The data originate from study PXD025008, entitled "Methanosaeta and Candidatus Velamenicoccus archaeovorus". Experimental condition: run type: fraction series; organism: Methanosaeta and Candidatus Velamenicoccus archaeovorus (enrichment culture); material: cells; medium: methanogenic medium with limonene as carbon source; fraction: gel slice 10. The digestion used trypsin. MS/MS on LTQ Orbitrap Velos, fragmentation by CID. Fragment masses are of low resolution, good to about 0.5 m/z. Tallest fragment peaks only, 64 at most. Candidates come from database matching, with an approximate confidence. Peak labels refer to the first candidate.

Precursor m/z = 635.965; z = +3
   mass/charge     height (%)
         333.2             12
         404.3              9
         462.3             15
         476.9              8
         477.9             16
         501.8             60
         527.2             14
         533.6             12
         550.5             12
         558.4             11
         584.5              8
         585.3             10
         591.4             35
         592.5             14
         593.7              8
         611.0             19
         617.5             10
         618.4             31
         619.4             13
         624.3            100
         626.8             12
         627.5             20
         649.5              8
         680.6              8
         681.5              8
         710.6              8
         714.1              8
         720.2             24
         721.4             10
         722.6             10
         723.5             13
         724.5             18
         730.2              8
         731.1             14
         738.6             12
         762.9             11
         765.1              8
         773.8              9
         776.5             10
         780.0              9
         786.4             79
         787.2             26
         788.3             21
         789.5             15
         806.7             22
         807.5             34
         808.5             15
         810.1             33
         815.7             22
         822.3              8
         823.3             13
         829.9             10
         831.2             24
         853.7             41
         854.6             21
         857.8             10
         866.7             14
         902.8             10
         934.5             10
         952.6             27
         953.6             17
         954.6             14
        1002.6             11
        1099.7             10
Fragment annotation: {"333.2": "y3", "462.3": "y4", "591.4": "y5", "807.5": "y7", "404.3": "y7^2", "477.9": "y8^2", "627.5": "y11^2", "765.1": "y13^2", "815.7": "y14^2", "724.5": "b6", "853.7": "b7", "952.6": "b8", "476.9": "b8^2", "1099.7": "b9", "550.5": "b9^2", "831.2": "b14^2", "866.7": "b15^2", "618.4": "y11-H2O^2", "649.5": "b11-H2O^2", "714.1": "b12-H2O^2", "592.5": "y5 M+1", "808.5": "y7 M+1", "854.6": "b7 M+1", "953.6": "b8 M+1"}
Suggested sequence: IYTFQAEVFSEEESAR
Estimated probability: 0.99
Modified residues: none; Elemental formula: C85H124N20O30; Explained intensity: 38%; Bond coverage: 12 of 15; Observed mass: 1904.873 Da